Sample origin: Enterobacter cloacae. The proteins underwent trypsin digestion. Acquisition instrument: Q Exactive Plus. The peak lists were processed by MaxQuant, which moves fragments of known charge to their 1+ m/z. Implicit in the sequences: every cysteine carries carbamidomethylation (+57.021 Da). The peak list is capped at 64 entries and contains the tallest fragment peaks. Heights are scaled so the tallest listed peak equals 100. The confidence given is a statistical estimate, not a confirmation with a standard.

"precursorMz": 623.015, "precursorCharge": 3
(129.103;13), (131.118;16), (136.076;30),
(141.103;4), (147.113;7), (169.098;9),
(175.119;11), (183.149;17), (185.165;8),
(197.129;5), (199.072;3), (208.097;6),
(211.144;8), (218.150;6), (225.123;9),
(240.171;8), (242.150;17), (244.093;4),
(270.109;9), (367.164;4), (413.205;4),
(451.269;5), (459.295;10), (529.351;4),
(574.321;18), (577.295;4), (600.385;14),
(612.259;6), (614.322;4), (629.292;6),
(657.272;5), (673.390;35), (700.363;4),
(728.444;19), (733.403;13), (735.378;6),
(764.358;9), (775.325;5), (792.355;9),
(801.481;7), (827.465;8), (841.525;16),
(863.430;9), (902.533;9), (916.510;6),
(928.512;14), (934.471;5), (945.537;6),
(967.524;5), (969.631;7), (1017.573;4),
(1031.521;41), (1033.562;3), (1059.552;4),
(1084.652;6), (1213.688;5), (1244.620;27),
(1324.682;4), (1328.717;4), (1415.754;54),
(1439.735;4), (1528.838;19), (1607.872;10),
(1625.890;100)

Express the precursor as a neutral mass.
The m/z less the proton mass (1.00728), all multiplied by 3, is 1866.023 Da.

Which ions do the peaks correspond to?
175.119 = y1 +R; 529.351 = y4 +LQL; 600.385 = y5 +A; 728.444 = y6 +Q; 841.525 = y7 +L; 969.631 = y8 +K; 1084.652 = y9 +D; 1213.688 = y10 +E; 1328.717 = y11 +D; 1415.754 = y12 +S; 1528.838 = y13 +L; 1625.890 = y14 +P; 242.150 = b2 +LQ; 1607.872 = y14-H2O; 225.123 = b2-NH3; 413.205 = PLSD internal; 657.272 = PLSDED internal

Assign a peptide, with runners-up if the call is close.
LQPLSDEDKLQALQLR
Conf.: high, 99%

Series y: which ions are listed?
y1, y4, y5, y6, y7, y8, y9, y10, y11, y12, y13 and y14.

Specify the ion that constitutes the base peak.
Assignment for m/z 1625.890: y14, i.e. the last 14 residues (PLSDEDKLQALQLR), charge 1+.

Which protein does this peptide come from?
DnaA regulatory inactivator Hda (hda, A0A443USA7), residues 170 to 185.